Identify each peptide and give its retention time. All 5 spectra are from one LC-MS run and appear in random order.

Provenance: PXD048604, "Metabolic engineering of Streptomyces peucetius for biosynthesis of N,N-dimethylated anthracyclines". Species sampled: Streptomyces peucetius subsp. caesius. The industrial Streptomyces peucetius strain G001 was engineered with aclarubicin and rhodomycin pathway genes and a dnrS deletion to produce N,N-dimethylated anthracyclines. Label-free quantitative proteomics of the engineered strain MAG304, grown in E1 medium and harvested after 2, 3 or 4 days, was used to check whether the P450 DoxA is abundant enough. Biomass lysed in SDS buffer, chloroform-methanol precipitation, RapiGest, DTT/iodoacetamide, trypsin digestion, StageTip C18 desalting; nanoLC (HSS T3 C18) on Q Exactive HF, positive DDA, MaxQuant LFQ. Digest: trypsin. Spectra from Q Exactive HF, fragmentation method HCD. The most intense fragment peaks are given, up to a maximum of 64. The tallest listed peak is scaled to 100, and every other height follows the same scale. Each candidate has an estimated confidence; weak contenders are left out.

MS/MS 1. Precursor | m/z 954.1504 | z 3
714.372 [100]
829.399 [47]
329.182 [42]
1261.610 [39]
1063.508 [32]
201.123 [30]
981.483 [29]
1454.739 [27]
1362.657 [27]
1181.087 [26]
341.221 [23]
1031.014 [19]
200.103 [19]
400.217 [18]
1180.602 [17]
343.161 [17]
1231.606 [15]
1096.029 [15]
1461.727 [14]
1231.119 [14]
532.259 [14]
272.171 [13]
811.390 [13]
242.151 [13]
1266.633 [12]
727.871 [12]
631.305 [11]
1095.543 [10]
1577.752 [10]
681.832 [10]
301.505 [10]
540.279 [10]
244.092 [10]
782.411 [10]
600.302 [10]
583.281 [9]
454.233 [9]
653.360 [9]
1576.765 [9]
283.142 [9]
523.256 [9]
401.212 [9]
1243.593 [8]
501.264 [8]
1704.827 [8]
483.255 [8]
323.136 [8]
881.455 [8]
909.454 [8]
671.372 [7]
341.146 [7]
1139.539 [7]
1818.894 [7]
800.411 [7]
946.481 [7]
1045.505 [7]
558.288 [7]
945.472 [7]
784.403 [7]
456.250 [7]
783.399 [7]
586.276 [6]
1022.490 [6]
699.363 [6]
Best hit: SLQATGLEVGSIQDVTPTPHN(+0.98)GC(+57.02)RPPK
Reliability: 99%
Fragment assignments: 200.103 (internal QA), 201.123 (b2+), 242.151 (internal LQ), 244.092 (internal QD), 329.182 (b3+), 341.221 (y3+), 343.161 (internal QDV), 400.217 (b4+), 483.255 (b5-H2O+), 501.264 (b5+), 532.259 (y9++), 540.279 (b6-H2O+), 558.288 (b6+), 631.305 (y11++), 653.360 (b7-H2O+), 671.372 (b7+), 681.832 (y12++), 714.372 (y6+), 782.411 (b8-H2O+), 783.399 (b8-NH3+), 800.411 (b8+), 829.399 (y7+), 909.454 (y16++), 981.483 (y18++), 1022.490 (y19-NH3++), 1031.014 (y19++), 1063.508 (y9+), 1095.543 (y20++), 1180.602 (y22++), 1231.119 (y23++), 1243.593 (y11-H2O+), 1261.610 (y11+), 1266.633 (y24++), 1362.657 (y12+), 1461.727 (y13+), 1576.765 (y14+), 1704.827 (y15+)
RT: 43.2 min

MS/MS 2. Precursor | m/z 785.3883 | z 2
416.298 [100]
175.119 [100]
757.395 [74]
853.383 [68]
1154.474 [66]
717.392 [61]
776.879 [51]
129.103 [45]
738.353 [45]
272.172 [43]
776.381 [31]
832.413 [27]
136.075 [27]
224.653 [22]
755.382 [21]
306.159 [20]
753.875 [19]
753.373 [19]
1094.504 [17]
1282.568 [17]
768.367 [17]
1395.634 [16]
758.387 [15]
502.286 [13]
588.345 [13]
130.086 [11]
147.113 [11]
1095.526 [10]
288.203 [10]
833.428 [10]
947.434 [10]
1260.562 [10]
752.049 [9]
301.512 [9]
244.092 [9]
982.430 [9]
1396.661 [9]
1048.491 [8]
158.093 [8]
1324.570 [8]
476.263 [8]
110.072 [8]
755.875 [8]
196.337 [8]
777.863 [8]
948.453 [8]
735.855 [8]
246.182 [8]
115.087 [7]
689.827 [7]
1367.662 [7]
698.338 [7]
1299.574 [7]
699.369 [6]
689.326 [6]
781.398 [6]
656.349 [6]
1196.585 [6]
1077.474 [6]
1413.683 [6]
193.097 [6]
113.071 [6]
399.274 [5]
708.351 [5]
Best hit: VGYRFDDEGN(+0.98)KIR
Reliability: 99%
Fragment assignments: 129.103 (a2+), 136.075 (Y immonium), 158.093 (y1-NH3+), 175.119 (y1+), 288.203 (y2+), 399.274 (y3-NH3+), 416.298 (y3+), 476.263 (b4+), 588.345 (y5+), 689.326 (b12-H2O++), 689.827 (b12-NH3++), 698.338 (b12++), 699.369 (y6-H2O+), 717.392 (y6+), 735.855 (y12++), 738.353 (b6+), 776.381 (p-H2O++), 776.879 (p-NH3++), 832.413 (y7+), 853.383 (b7+), 947.434 (y8+), 982.430 (b8+), 1077.474 (y9-NH3+), 1094.504 (y9+), 1154.474 (b10+), 1282.568 (b11+), 1367.662 (a12+), 1395.634 (b12+), 1396.661 (y11-NH3+), 1413.683 (y11+)
RT: 30.0 min

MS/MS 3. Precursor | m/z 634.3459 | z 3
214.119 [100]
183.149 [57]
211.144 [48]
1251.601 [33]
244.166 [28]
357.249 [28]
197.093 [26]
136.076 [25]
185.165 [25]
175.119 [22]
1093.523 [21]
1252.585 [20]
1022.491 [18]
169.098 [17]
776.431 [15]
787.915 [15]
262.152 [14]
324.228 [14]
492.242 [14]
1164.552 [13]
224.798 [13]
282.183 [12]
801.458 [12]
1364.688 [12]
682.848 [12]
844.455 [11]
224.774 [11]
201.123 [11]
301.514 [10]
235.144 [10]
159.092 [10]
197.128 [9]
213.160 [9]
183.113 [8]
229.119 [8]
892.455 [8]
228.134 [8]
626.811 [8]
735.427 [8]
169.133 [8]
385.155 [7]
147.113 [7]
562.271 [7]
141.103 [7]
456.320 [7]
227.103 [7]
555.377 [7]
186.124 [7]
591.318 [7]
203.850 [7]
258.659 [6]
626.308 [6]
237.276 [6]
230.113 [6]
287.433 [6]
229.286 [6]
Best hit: VNIPLLSAAMDK(+57.02)VTESR
Reliability: 90%
Fragment assignments: 175.119 (y1+), 183.113 (internal LS-H2O), 183.149 (internal IP-CO), 186.124 (a2+), 197.093 (b2-NH3+), 201.123 (internal LS), 211.144 (internal IP), 214.119 (b2+), 228.134 (internal NI), 230.113 (internal SAA), 262.152 (y2+), 324.228 (internal IPL), 492.242 (y4+), 591.318 (y5+), 626.308 (y11++), 626.811 (y11++ iso1), 682.848 (y12++), 776.431 (y6+), 787.915 (y14++), 844.455 (y15++), 1022.491 (y8+), 1093.523 (y9+), 1251.601 (y11+), 1364.688 (y12+)
RT: 63.0 min

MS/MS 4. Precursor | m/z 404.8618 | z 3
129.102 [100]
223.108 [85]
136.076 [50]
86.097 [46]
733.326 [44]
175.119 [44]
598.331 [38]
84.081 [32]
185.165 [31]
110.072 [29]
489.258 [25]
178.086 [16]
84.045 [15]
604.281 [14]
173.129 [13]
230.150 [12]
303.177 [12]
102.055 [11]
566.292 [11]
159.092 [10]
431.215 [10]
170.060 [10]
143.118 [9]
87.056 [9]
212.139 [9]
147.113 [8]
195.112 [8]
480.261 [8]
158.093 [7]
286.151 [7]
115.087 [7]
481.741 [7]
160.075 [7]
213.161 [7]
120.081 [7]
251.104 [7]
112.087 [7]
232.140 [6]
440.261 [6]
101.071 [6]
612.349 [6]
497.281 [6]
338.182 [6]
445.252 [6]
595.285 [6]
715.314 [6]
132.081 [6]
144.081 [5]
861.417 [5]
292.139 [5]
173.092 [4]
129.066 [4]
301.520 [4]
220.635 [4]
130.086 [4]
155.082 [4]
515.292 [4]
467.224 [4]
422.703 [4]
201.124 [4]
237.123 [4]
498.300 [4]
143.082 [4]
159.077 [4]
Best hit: SYTKEDWQR
Reliability: 99%
Fragment assignments: 84.045 (E-H2O immonium), 84.081 (K-NH3 immonium), 101.071 (Q immonium), 102.055 (E immonium), 112.087 (R-NH3 immonium), 136.076 (Y immonium), 158.093 (y1-NH3+), 159.092 (W immonium), 175.119 (y1+), 223.108 (a2+), 251.104 (b2+), 286.151 (y2-NH3+), 303.177 (y2+), 422.703 (y6-NH3++), 431.215 (y6++), 481.741 (y7++), 489.258 (y3+), 604.281 (y4+), 715.314 (y5-H2O+), 733.326 (y5+), 861.417 (y6+)
RT: 22.0 min

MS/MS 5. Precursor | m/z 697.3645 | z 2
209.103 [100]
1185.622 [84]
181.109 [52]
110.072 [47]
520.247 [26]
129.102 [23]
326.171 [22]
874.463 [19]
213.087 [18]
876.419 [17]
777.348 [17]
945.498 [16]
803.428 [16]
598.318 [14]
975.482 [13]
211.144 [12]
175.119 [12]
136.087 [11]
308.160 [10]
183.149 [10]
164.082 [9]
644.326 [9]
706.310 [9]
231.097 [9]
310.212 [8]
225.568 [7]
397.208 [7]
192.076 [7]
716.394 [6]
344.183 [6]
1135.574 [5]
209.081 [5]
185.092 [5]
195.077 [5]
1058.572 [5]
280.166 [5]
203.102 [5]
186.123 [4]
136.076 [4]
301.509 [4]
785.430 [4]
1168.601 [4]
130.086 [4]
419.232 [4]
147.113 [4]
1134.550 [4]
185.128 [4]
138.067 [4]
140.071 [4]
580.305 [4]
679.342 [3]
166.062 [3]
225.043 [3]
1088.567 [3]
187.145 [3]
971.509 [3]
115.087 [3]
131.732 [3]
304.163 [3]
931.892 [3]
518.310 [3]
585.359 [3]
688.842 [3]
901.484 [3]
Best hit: HAPLVVAADGNSSR
Reliability: 99%
Fragment assignments: 110.072 (H immonium), 175.119 (y1+), 181.109 (a2+), 183.149 (internal PL-CO), 209.103 (b2+), 211.144 (internal PL), 310.212 (internal PLV), 518.310 (b5+), 520.247 (y5+), 688.842 (p-NH3++), 706.310 (y7+), 777.348 (y8+), 876.419 (y9+), 975.482 (y10+), 1088.567 (y11+), 1168.601 (y12-NH3+), 1185.622 (y12+)
RT: 25.0 min